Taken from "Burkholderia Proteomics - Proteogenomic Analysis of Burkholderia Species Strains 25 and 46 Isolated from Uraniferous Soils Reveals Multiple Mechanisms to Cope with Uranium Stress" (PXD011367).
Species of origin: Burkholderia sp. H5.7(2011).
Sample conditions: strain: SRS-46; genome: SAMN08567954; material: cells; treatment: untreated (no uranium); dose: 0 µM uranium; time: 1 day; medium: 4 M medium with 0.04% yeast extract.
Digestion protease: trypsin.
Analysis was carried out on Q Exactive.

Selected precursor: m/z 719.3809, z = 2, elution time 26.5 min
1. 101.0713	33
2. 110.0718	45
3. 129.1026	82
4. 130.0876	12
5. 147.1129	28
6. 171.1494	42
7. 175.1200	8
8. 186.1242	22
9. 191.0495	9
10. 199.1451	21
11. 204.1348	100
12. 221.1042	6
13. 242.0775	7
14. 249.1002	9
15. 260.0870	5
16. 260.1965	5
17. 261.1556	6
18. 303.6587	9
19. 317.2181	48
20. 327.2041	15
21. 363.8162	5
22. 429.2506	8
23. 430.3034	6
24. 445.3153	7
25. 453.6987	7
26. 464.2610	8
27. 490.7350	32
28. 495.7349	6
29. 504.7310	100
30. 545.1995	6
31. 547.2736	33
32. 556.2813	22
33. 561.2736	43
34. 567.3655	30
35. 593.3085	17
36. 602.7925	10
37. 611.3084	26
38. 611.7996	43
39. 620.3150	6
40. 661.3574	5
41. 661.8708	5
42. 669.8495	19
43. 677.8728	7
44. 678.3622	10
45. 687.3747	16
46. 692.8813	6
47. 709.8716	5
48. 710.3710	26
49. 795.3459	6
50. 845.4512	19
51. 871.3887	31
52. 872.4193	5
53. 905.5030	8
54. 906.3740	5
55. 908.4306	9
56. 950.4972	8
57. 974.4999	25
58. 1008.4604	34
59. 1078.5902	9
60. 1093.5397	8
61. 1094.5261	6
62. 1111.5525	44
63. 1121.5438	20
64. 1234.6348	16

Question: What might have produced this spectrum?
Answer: VVQHEYDHLIGK (confidence 99%)

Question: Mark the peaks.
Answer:
y1+ 147.1129
y2+ 204.1348
y3+ 317.2181
y4+ 430.3034
y5+ 567.3655
y7+ 845.4512
y8+ 974.4999
y9+ 1111.5525
y9++ 556.2813
y10++ 620.3150
y11++ 669.8495
b2+ 199.1451
b3+ 327.2041
b4+ 464.2610
b5+ 593.3085
b7+ 871.3887
b8+ 1008.4604
b8++ 504.7310
b9+ 1121.5438
b9++ 561.2736
b10+ 1234.6348
y1-H2O+ 129.1026
y1-NH3+ 130.0876
y2-H2O+ 186.1242
y9-H2O+ 1093.5397
y9-NH3+ 1094.5261
y9-H2O++ 547.2736
y10-H2O++ 611.3084
y10-NH3++ 611.7996
b8-H2O++ 495.7349
a2+ 171.1494
prec-H2O++ 710.3710
HEYD internal 545.1995
Imm-Q 101.0713
Imm-H 110.0718

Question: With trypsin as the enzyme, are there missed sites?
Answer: There are none.

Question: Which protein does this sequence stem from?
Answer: Peptide deformylase (def_1, A0AAE8NA88, Burkholderia cepacia), residues 138 to 149 (other genes whose proteins hold it: 2).

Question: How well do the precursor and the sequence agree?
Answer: The mass error is +4.2 ppm, as the calculated m/z is 719.3779.